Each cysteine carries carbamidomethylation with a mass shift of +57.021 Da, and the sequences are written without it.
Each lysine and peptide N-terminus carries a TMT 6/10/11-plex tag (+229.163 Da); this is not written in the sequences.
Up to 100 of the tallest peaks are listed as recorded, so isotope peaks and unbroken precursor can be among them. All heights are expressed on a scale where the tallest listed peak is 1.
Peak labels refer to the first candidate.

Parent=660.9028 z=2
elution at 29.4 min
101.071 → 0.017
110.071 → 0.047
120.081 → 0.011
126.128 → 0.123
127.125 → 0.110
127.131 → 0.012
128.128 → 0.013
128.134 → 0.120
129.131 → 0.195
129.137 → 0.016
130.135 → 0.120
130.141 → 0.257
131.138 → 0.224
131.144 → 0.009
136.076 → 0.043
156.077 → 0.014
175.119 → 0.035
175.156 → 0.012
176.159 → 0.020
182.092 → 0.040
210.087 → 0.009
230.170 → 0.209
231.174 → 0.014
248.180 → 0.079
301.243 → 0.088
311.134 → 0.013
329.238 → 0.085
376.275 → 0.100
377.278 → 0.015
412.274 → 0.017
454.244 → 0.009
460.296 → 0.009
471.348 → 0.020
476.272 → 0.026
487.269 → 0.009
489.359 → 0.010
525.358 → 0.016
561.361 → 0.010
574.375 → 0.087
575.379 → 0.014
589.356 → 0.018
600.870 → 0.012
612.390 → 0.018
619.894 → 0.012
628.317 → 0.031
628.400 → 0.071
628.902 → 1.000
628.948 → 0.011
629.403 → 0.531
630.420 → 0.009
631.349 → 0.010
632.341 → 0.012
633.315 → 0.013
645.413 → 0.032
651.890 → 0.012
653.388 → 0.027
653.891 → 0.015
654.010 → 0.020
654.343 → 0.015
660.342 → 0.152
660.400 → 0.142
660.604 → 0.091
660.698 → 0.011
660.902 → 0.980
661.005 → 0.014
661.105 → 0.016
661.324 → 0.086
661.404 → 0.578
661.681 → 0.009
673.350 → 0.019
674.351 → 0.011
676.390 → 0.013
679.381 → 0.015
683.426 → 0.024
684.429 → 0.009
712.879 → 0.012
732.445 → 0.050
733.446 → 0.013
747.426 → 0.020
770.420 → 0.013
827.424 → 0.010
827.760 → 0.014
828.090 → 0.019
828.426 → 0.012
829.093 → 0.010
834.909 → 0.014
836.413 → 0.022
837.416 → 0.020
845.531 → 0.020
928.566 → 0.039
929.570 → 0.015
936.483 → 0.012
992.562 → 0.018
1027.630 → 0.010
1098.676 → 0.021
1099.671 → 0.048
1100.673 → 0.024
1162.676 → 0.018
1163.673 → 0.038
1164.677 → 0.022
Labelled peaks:
628.902	precursor-64^2
660.902	precursor^2
629.403	precursor-64^2 M+1
130.141	reporter ion
131.138	reporter ion
230.170	cleaved tag
129.131	reporter ion
126.128	reporter ion
130.135	reporter ion
128.134	reporter ion
127.125	reporter ion
376.275	y1
301.243	a1
574.375	y3
329.238	b1
732.445	y5
928.566	y7-64
645.413	y4
476.272	b2
683.426	b5-64
747.426	b5
845.531	y6
992.562	y7
612.390	b4-64
589.356	b3
412.274	b2-64
525.358	b3-64
129.137	reporter ion
929.570	y7-64 M+1
377.278	y1 M+1
231.174	cleaved tag M+1
575.379	y3 M+1
128.128	reporter ion
733.446	y5 M+1
676.390	b4
127.131	reporter ion
651.890	precursor-18^2
561.361	a3
684.429	b5-64 M+1
460.296	y2-17
131.144	reporter ion
Interpretation: VM[+15.9949]ISAPTK
P(correct): 99%
Formula: C53[13C]8H107N11[15N]2O16S
Monoisotopic mass: 1319.7889 Da
Error: +1.7 ppm
Intensity explained: 69%
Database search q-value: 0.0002
Source protein: Glyceraldehyde-3-phosphate dehydrogenase (gap, A0A6P1ZG86)
Location: 117-124

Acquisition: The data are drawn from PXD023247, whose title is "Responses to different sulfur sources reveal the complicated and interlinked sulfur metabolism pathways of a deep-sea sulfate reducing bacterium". The sample was obtained from Oceanidesulfovibrio marinus. Sample conditions: run type: fraction series; strain: CS1; material: cells. Proteins were cut into peptides with trypsin. MS instrument: Q Exactive Plus | fragmentation: HCD.